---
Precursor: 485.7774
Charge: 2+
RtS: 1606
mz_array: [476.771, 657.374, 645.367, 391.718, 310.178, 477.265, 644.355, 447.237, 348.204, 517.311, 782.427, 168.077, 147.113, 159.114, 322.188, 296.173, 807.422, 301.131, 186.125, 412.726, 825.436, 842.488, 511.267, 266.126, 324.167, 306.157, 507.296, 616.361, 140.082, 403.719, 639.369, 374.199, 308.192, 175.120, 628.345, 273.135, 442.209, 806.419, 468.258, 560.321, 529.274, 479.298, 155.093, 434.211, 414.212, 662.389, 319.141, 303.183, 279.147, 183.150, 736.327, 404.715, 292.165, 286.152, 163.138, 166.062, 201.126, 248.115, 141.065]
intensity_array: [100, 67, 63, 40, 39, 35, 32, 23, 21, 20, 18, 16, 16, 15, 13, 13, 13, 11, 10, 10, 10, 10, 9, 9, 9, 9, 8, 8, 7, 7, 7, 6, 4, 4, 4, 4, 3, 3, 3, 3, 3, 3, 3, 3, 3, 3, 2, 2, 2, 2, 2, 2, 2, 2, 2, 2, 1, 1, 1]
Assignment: QGKPLHYK
ID confidence: near certain
Modifications: none | Elemental formula: C45H71N13O11 | Monoisotopic mass: 969.5396 Da | Matched intensity: 62% | Protein match: Peptidyl-prolyl cis-trans isomerase CYP19-1 (CYP19-1, Q38900) | Organism: Arabidopsis thaliana
Fragment ions:
  147.113 y1
  168.077 b2-H2O
  186.125 int GK
  273.135 int HY-CO
  292.165 y2-H2O
  296.173 b3-H2O
  301.131 int HY
  310.178 y2
  322.188 b6-H2O(2+)
  348.204 int PLH
  403.719 b7-H2O(2+)
  412.726 b7(2+)
  414.212 int LHY
  447.237 y3
  476.771 p-H2O(2+)
  477.265 p-NH3(2+)
  507.296 b5-NH3
  511.267 int PLHY
  560.321 y4
  644.355 b6-NH3
  657.374 y5
  807.422 b7-NH3
  842.488 y7
Probable second peptide in the scan: SVHQTIQR (2+, m/z 484.77): y1 175.120, b3 324.167, y4 517.311, y5 645.367, y6 782.427

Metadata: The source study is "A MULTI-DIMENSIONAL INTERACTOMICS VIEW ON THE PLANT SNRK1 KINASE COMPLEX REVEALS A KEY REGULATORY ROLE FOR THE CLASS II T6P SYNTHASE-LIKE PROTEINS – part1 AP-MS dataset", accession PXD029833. The sample comes from Arabidopsis thaliana. The study maps the protein interaction landscape of the plant SnRK1 kinase complex in Arabidopsis. This part holds affinity purification–mass spectrometry runs of GSrhino-tagged SnRK1 subunits and interactors, expressed in cell cultures or seedlings, with some experiments using DSP cross-linking or digitonin. Proteolysis was carried out with trypsin.